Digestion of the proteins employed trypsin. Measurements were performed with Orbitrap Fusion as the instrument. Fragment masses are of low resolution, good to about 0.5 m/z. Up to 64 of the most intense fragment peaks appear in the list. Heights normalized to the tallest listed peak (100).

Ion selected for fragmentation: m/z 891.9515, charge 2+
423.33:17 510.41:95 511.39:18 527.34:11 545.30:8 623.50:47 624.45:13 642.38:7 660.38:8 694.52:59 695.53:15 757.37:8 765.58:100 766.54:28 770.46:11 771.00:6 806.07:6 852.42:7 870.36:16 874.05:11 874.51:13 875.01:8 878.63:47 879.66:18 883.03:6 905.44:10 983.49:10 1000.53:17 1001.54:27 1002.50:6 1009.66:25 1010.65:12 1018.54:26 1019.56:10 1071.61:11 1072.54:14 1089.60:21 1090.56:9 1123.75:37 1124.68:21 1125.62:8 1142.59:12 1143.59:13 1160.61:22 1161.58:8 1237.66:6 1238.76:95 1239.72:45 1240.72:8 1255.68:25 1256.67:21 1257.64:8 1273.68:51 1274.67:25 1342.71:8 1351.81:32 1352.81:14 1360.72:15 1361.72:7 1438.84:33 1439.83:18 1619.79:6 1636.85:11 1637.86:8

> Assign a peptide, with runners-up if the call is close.
GDATSLDNMIAALSYIK, near certain

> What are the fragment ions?
y7 (765.58), y11 (1238.76), y4 (510.41), y6 (694.52), b13 (1273.68), y5 (623.50), y8 (878.63), y11 M+1 (1239.72), y10 (1123.75), y13 (1438.84), y12 (1351.81), y7 M+1 (766.54), b10-NH3 (1001.54), b10 (1018.54), b13-H2O (1255.68), b13 M+1 (1274.67), y9 (1009.66), b12 (1160.61), y10 M+1 (1124.68), b11 (1089.60), y4 M+1 (511.39), y8 M+1 (879.66), y13 M+1 (1439.83), y3 (423.33), b10-H2O (1000.53), y6 M+1 (695.53), b14 (1360.72), y12 M+1 (1352.81), b11-NH3 (1072.54), y5 M+1 (624.45), b12-NH3 (1143.59), y9 M+1 (1010.65), b12-H2O (1142.59), b11-H2O (1071.61), b6-H2O (527.34), b16 (1636.85), y14++ (770.46), b9 (905.44), b10 M+1 (1019.56), b11 M+1 (1090.56), b12 M+1 (1161.58), b7 (660.38), b16 M+1 (1637.86), b8-NH3 (757.37), b6 (545.30), b14-H2O (1342.71), b14 M+1 (1361.72), b7-H2O (642.38), b10-NH3 M+1 (1002.50), p-H2O++ (883.03), y15++ (806.07), b16-NH3 (1619.79)